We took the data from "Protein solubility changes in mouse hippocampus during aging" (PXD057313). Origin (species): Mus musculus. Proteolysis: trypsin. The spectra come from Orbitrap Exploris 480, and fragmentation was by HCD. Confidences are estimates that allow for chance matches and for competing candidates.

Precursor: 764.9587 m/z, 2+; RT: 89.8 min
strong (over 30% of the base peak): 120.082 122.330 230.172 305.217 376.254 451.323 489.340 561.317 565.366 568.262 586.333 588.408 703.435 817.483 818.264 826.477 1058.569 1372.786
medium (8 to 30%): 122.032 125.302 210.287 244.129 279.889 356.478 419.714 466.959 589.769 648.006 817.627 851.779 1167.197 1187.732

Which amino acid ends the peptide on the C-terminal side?
Lysine [K].

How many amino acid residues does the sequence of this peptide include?
8 residues long.

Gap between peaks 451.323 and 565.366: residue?
Difference 114.043, in line with asparagine (N) (residue mass 114.043).

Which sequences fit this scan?
* [TMTpro]-ALVDNFNK[TMTpro] (99%)

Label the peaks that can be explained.
imm F (120.08), tag ion (305.22), b1 (376.25), y1 (451.32), b2 (489.34), y2 (565.37), b3 (588.41), b4 (703.44), b5 (817.48), y4 (826.48)

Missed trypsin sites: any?
It has none.

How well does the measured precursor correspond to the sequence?
The error is +8.0 ppm, given a calculated m/z of 764.9526.